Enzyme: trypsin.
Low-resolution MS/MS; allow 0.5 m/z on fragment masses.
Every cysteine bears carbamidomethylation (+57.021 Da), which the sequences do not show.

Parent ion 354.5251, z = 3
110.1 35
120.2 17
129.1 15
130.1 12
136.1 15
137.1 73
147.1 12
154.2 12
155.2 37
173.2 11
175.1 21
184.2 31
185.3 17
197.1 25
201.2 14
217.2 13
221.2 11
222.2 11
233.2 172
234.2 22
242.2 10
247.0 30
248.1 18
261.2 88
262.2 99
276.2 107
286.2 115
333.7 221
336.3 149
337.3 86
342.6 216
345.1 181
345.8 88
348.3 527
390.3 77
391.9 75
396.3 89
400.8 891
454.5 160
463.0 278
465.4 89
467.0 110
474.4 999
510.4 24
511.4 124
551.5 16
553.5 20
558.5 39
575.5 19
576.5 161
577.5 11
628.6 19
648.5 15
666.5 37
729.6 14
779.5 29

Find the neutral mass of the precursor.
The neutral mass is 1060.553 Da, from (m/z − 1.00728) × 3.

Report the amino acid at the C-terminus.
It is lysine (K).

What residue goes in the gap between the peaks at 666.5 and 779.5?
Here the gap is 113.0, a match for leucine or isoleucine (L/I) with its residue mass of 113.1.

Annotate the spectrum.
  155.2 y1 +K(+8)
  396.3 y3 +IQ
  511.4 y4 +D
  463.0 y7^2 +YLH
  276.2 b4^2
  666.5 b5 +D
  333.7 b5^2
  779.5 b6 +I
  390.3 b6^2
  454.5 b7^2 +Q
  137.1 y1-H2O
  348.3 prec-H2O^3

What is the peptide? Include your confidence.
HYLHDIQK(+8), 98%

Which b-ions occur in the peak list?
b4, b5, b6 and b7.